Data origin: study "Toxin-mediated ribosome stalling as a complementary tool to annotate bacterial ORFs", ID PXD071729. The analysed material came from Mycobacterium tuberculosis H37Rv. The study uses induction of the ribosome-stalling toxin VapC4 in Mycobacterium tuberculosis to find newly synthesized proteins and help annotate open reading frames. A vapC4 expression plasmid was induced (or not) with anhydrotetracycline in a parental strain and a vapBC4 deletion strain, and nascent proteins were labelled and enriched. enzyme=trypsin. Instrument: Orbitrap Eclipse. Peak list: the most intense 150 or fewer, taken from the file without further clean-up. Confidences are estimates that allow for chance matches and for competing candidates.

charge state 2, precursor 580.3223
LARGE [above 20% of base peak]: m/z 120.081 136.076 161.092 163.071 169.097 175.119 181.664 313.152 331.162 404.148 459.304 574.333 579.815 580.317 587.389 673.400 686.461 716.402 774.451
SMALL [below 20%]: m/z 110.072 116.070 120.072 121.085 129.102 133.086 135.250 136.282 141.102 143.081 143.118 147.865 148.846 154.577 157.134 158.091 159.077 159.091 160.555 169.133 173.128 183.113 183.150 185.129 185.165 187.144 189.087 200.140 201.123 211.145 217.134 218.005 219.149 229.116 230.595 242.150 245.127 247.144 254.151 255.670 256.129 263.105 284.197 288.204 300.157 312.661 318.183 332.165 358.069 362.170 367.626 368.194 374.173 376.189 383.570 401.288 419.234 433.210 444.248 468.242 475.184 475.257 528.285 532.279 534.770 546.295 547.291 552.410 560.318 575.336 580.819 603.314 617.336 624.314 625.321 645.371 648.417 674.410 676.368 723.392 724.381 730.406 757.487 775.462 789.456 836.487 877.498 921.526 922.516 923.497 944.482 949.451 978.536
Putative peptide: LDFVAVALPASG - 99%
Modifications: none; Chemical formula: C54H86N12O16; Monoisotopic mass: 1158.6285 Da; Mass error: +1.4 ppm; Explained intensity: 26%; Cleavages seen: 8 of 11; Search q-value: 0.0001; Source protein: Uncharacterized protein Rv2067c (Rv2067c, P9WLL9); Protein positions: 396-407; Protein's organism: Mycobacterium tuberculosis; Precursor neutral mass: 1158.630 Da
Peak identities: 163.071 (y2), 331.162 (y4), 444.248 (y5), 229.116 (b2), 376.189 (b3), 475.257 (b4), 546.295 (b5), 645.371 (b6), 716.402 (b7), 313.152 (y4-H2O), 528.285 (b5-H2O), 201.123 (a2), 242.150 (int. AVA), 256.129 (int. PAS), 284.197 (int. VAL), 318.183 (int. FVA), 362.170 (int. DFV), 433.210 (int. DFVA), 120.081 (immonium F), 121.085 (immonium F iso1), 332.165 (y4 iso1)